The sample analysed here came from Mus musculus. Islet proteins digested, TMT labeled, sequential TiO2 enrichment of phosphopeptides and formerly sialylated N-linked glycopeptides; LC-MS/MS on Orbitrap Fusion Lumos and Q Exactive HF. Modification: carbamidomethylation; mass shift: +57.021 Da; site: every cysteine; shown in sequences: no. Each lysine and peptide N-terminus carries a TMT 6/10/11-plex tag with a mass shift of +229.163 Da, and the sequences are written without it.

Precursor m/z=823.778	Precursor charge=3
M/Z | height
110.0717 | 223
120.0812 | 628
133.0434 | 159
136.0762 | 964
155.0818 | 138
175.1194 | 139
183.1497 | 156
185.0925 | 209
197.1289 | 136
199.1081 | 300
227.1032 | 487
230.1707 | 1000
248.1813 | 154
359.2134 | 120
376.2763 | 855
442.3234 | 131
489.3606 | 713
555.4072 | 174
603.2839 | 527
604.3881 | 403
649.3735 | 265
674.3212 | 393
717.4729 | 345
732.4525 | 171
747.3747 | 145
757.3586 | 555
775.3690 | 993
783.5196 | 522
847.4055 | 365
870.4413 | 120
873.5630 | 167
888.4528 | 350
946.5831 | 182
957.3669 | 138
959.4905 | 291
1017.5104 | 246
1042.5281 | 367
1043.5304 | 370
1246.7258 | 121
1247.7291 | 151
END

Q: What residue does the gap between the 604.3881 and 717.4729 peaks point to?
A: gap=113.0848; residue=leucine or isoleucine (L/I); residue mass=113.0841

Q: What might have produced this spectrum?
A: EEN(+0.98)ATIATYPEFGVLDLK
Match confidence: almost certain

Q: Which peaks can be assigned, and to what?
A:
ion	m/z
y1	376.28
y2	489.36
y3	604.39
y4	717.47
y6	873.56
y9	1246.73
b1	359.21
b3	603.28
b4	674.32
b5	775.37
b6	888.45
b7	959.49
b5-H2O	757.36
b6-H2O	870.44
b8-H2O	1042.53
a5	747.37
int. PE-CO	199.11
int. PE	227.10
imm F	120.08
imm Y	136.08
cleaved tag	230.17
b8-H2O isotope	1043.53
y9 isotope	1247.73